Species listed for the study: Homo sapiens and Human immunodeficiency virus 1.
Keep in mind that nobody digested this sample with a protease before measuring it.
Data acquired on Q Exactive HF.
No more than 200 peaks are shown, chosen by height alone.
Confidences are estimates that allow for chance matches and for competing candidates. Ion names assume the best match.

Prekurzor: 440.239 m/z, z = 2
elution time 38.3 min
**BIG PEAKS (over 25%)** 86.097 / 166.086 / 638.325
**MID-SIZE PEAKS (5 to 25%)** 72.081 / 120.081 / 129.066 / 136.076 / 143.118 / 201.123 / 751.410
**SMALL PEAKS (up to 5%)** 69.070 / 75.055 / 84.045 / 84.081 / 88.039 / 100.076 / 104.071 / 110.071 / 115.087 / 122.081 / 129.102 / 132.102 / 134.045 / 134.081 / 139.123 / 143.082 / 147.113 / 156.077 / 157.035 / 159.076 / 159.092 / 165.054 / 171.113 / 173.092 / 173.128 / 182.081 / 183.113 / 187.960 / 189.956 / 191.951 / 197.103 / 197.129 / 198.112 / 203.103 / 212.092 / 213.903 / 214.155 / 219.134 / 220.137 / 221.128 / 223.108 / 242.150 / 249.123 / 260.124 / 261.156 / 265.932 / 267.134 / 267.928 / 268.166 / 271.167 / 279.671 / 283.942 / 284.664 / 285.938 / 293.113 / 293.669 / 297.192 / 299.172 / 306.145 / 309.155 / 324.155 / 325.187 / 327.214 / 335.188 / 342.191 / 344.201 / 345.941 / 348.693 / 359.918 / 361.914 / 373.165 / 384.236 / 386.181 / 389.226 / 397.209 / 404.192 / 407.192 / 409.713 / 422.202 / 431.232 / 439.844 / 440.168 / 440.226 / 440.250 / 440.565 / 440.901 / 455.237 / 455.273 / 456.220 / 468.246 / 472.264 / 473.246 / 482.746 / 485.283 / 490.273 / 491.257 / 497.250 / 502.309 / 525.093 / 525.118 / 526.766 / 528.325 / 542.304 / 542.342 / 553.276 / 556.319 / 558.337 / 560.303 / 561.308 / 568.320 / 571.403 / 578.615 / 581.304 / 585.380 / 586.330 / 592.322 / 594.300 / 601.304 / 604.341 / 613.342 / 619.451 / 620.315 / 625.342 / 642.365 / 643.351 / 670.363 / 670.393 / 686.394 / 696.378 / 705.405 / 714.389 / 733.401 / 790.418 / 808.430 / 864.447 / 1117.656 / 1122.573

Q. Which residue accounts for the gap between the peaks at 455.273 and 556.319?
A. Gap 101.046: threonine (T), residue mass 101.048.

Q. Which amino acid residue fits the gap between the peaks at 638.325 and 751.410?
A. Gap 113.085: leucine or isoleucine (L/I), residue mass 113.084.

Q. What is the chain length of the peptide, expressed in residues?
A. Residues: 9.

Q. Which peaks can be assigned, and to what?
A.
166.086,y1
267.134,y2
324.155,y3
581.304,y5
638.325,y6
751.410,y7
808.430,y8
129.066,b2
242.150,b3
299.172,b4
455.273,b5
556.319,b6
613.342,b7
714.389,b8
249.123,y2-H2O
306.145,y3-H2O
407.192,y4-H2O
620.315,y6-H2O
733.401,y7-H2O
790.418,y8-H2O
219.134,b5-H2O++
696.378,b8-H2O
348.693,b8-H2O++
214.155,a3
528.325,a6
686.394,a8
431.232,parent-H2O++
143.118,GI-CO internal
159.076,TG internal
171.113,GI internal
260.124,TGT internal
327.214,IGR internal
384.236,GIGR internal
86.097,imm L/I
120.081,imm F

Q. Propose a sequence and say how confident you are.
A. AGIGRTGTF, high

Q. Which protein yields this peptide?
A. Tyrosine-protein phosphatase non-receptor type 9 (PTPN9, P43378, Homo sapiens), residues 517 to 525; the same sequence is also encoded elsewhere (other genes: 1).